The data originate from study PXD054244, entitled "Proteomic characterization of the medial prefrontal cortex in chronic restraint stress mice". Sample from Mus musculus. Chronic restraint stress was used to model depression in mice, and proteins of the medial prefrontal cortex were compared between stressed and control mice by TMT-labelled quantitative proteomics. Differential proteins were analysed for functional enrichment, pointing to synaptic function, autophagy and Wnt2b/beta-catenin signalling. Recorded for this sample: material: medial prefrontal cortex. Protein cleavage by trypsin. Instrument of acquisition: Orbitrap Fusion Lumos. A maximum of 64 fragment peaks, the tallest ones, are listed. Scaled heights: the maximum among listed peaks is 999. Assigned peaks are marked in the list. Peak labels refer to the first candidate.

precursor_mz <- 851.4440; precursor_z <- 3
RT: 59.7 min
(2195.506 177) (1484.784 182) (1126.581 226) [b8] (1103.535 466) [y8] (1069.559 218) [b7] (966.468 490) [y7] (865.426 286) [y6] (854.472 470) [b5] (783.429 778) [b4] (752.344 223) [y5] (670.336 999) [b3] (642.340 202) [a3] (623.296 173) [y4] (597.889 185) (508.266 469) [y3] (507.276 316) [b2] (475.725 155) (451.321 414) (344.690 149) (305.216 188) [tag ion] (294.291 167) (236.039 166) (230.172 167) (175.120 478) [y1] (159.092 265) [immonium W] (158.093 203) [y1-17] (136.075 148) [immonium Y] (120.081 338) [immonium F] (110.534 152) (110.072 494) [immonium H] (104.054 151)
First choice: [TMTpro]-DSYIASQGPLLHTIEDFWR, probability 99%
Mods: a TMTpro tag on the N-terminus
Molecular formula: C111[13C]7H175N27[15N]2O34
Mass error: +2.7 ppm
Intensity explained: 78%
Backbone bonds with an ion: 13 of 18
Measured neutral mass: 2551.310 Da
Residues the ladder does not order: D1-S2, S6-Q7, P9-L11, F17-W18